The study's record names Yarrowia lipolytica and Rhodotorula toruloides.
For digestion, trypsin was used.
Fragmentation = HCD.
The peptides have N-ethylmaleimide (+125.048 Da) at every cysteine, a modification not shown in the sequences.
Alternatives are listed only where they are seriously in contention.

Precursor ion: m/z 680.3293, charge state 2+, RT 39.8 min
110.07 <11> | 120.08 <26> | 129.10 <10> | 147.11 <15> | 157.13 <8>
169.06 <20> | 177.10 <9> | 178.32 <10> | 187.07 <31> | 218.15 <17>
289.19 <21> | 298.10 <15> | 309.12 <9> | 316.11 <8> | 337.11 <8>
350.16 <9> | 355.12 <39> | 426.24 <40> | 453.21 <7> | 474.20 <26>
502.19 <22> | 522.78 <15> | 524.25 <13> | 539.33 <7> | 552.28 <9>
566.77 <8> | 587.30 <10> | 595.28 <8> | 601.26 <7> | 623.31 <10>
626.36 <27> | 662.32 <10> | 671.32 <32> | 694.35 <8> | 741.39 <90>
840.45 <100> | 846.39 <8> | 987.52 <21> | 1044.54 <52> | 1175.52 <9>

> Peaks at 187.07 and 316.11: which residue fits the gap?
Observed difference: 129.04. Matching residue: glutamate (E). Residue mass: 129.04.

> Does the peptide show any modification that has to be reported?
No reportable modification.

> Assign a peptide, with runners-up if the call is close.
- EGEGFVDSIHAAK (99%)

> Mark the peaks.
147.11: y(1) +K
218.15: y(2) +A
289.19: y(3) +A
426.24: y(4) +H
539.33: y(5) +I
626.36: y(6) +S
741.39: y(7) +D
840.45: y(8) +V
987.52: y(9) +F
1044.54: y(10) +G
522.78: y(10)^2
587.30: y(11)^2 +E
187.07: b(2) +EG
316.11: b(3) +E
129.10: y(1)-H2O
169.06: b(2)-H2O
298.10: b(3)-H2O
355.12: b(4)-H2O
502.19: b(5)-H2O
601.26: b(6)-H2O
671.32: precursor-H2O^2
453.21: internal DSIH
110.07: immonium H
120.08: immonium F

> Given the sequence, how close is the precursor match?
The m/z calculates to 680.3306, so the error is -1.9 ppm.

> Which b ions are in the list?
b2 and b3.

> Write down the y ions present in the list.
y1, y2, y3, y4, y5, y6, y7, y8, y9, y10 and y11.